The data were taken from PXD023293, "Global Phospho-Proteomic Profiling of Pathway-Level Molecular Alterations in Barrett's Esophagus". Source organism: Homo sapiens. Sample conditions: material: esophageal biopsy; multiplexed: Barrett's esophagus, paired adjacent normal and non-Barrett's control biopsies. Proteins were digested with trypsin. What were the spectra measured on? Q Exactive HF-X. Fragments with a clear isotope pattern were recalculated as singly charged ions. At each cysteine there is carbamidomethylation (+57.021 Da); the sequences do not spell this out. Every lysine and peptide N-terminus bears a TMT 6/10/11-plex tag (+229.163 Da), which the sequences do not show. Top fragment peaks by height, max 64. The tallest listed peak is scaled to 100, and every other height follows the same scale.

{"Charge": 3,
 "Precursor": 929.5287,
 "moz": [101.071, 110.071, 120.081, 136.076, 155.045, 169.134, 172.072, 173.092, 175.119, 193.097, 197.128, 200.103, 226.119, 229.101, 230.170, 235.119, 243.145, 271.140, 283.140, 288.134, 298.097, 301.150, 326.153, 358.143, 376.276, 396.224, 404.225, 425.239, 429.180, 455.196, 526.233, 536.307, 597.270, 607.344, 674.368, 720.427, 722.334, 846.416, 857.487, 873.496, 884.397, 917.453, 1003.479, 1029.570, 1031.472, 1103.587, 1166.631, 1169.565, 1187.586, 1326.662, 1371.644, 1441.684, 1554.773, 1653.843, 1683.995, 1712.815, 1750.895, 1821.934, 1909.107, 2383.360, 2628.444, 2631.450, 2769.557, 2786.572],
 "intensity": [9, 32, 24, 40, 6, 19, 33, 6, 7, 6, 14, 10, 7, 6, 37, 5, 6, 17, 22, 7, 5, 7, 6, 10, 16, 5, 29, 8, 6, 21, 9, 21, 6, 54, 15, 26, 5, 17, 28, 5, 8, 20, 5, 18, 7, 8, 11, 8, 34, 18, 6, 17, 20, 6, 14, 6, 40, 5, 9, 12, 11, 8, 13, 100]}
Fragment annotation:
175.119 y1 +R
404.225 y4 +GAT
1103.587 y10
1683.995 b10
1909.107 b12 +PQ
2383.360 b16
301.150 y6-NH3++
2786.572 precursor
101.071 immonium Q
120.081 immonium F
230.170 cleaved tag
Proposed peptide: WKRPTELLSNPQFIVDGATR
Confidence in the match: about even
Other possibilities: none close